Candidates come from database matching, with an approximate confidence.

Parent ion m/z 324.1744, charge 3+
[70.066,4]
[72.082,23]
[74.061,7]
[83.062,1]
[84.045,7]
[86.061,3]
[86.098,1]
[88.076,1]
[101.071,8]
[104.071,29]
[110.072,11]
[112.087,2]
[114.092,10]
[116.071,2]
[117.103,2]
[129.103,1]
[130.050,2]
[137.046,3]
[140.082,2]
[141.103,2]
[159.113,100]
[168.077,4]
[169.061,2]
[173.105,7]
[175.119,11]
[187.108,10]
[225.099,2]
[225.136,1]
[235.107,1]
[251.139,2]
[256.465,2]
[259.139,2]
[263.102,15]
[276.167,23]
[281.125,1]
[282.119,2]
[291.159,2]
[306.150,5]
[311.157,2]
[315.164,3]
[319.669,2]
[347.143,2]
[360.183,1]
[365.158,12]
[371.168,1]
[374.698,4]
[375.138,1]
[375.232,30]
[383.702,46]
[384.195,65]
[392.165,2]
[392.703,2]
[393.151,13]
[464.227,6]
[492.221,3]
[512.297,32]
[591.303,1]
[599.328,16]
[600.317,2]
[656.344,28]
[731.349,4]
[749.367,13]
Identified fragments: y1 175.12, y2 276.17, y3 375.23, y4 512.30, y5 599.33, y6 656.34, y7(2+) 392.70, b2 187.11, b3 315.16, y2-NH3 259.14, y5-H2O(2+) 291.16, y6-H2O(2+) 319.67, y7-H2O(2+) 383.70, y7-NH3(2+) 384.20, a2 159.11, int(SH) 225.10, int(GSH) 282.12, immonium V 72.08, immonium T 74.06, immonium Q-NH3 84.05, immonium Q 101.07, immonium H 110.07, immonium R-NH3 112.09
Candidate peptides: {"SVQGSHVTR": "very strong"}
PTMs: none
Error: +2.2 ppm
Matched intensity: 72%
Protein match: SEC14-like protein 1 (SEC14L1, Q92503)
Taxon: Homo sapiens

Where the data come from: Derived from Homo sapiens. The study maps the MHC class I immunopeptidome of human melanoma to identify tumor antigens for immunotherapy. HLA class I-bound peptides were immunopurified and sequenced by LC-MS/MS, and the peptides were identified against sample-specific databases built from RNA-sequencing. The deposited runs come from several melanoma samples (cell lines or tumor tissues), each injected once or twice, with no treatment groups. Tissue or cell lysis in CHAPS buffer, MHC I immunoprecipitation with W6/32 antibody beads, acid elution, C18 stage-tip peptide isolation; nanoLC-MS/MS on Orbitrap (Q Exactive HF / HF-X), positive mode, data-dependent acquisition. Sample details: extract: MHC class I immunoprecipitated peptides. No digest: the peptides were measured without adding a protease.